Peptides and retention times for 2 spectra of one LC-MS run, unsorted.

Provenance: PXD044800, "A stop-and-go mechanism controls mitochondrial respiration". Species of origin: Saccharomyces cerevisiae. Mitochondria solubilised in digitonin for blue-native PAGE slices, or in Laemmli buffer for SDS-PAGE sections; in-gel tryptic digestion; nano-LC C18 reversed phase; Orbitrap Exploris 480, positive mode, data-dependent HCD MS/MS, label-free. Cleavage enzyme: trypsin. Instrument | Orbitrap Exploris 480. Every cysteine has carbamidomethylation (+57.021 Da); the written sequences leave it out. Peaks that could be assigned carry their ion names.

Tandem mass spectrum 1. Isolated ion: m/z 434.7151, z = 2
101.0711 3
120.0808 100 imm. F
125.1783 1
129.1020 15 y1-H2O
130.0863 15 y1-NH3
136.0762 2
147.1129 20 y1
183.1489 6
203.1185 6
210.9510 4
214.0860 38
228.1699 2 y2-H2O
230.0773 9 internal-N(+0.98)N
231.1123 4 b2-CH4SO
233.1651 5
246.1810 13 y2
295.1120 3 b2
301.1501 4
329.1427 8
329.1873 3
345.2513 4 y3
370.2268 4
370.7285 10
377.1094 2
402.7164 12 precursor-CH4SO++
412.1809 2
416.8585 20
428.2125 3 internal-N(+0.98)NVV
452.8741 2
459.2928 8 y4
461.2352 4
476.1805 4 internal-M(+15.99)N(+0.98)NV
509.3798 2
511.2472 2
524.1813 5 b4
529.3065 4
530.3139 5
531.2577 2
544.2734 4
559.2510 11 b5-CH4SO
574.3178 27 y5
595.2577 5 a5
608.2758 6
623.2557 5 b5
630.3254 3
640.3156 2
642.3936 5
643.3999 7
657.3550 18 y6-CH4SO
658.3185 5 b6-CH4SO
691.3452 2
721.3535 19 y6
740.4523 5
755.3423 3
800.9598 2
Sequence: FM(+15.99)N(+0.98)NVVK
Probability correct: 95%
Eluted at 43.9 min

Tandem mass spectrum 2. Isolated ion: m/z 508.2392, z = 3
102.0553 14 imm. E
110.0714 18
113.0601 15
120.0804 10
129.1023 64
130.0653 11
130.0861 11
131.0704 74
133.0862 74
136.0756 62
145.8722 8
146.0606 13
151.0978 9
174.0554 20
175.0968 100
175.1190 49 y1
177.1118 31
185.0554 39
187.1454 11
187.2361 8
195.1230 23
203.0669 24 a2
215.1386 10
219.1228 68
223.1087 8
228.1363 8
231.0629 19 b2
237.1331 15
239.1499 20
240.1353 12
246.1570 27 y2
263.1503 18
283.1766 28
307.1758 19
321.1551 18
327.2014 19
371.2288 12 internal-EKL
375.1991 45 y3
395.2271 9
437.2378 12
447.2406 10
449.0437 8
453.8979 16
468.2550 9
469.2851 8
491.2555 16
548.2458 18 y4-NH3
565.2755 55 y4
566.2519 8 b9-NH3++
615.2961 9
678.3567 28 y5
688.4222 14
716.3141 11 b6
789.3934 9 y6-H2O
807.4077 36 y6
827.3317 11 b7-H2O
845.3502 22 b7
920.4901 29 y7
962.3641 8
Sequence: DDDEKLELW(+3.99)EAR
Probability correct: 90%
Eluted at 92.5 min